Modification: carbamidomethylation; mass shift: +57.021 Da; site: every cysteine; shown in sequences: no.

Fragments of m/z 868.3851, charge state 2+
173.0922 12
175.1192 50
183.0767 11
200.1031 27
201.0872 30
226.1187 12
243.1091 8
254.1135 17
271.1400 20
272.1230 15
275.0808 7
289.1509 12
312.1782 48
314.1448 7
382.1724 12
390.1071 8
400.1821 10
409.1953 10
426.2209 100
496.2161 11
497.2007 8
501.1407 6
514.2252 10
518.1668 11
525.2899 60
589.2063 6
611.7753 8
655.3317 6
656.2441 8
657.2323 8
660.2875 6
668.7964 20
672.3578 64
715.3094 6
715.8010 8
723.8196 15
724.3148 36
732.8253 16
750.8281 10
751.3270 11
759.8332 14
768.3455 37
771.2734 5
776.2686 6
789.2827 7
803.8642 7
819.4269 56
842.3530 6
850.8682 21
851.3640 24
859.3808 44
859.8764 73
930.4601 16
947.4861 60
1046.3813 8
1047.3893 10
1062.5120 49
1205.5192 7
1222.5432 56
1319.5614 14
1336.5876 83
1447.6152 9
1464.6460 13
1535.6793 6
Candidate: EAAQNCDQFFVNHR
Match probability: 99%
PTMs: only the fixed ones | Calculated mass: 1734.7533 Da | Precursor mass error: +1.4 ppm | Share of listed intensity explained: 90% | Bond coverage: 13 of 13 | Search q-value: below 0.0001 | Source protein: Small ribosomal subunit protein uS2 (rpsB, Q7N8P7) | Protein positions: 82-95 | Organism: Photorhabdus laumondii
Peak identities: a2+ = 173.0922, y1+ = 175.1192, b2-H2O+ = 183.0767, int. AQ = 200.1031, b2+ = 201.0872, int. QN = 243.1091, b3-H2O+ = 254.1135, int. AAQ = 271.1400, b3+ = 272.1230, int. NC = 275.0808, y2+ = 312.1782, int. AQN = 314.1448, b4-H2O+ = 382.1724, int. NCD = 390.1071, b4+ = 400.1821, y3-NH3+ = 409.1953, y3+ = 426.2209, b5-H2O+ = 496.2161, b5-NH3+ = 497.2007, b5+ = 514.2252, int. QNCD = 518.1668, y4+ = 525.2899, y9++ = 611.7753, y5-NH3+ = 655.3317, b6-H2O+ = 656.2441, b6-NH3+ = 657.2323, y10-NH3++ = 660.2875, y10++ = 668.7964, y5+ = 672.3578, y11-H2O++ = 723.8196, y11-NH3++ = 724.3148, y11++ = 732.8253, y12-NH3++ = 759.8332, y12++ = 768.3455, b7-H2O+ = 771.2734, b7+ = 789.2827, y13++ = 803.8642, y6+ = 819.4269, prec-H2O++ = 859.3808, prec-NH3++ = 859.8764, y7-NH3+ = 930.4601, y7+ = 947.4861, b9-NH3+ = 1047.3893, y8+ = 1062.5120, y9-NH3+ = 1205.5192, y9+ = 1222.5432, y10-NH3+ = 1319.5614, y10+ = 1336.5876, y11-NH3+ = 1447.6152, y11+ = 1464.6460, y12+ = 1535.6793

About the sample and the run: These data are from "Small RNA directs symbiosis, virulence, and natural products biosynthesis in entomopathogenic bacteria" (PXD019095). The material is from Photorhabdus laumondii. Proteins were proteolysed with trypsin. Tandem mass spectra were obtained on Q Exactive.